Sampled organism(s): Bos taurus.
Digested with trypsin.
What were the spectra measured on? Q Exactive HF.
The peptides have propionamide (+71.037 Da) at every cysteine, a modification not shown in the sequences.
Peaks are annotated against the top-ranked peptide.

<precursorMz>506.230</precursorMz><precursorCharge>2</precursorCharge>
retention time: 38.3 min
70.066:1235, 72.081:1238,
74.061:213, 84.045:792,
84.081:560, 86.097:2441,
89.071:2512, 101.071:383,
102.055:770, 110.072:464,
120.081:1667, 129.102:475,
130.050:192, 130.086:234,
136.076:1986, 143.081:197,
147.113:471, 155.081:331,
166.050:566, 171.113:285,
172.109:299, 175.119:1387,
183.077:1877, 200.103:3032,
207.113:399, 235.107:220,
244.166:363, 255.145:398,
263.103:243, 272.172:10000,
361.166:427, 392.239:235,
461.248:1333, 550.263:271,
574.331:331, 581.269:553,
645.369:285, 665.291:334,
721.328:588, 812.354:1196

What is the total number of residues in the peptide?
8 residues.

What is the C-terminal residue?
R = arginine.

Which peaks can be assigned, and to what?
175.119 (y1 +R), 272.172 (y2 +P), 550.263 (y4 +YD), 665.291 (y5 +D), 812.354 (y6 +F), 200.103 (b2 +AQ), 255.145 (y2-NH3), 183.077 (b2-NH3), 172.109 (a2), 235.107 (internal-FD-CO), 263.103 (internal-FD), 70.066 (immonium P), 84.045 (immonium Q-NH3), 101.071 (immonium Q), 120.081 (immonium F), 136.076 (immonium Y)

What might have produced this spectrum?
* AQFDYDPR (high)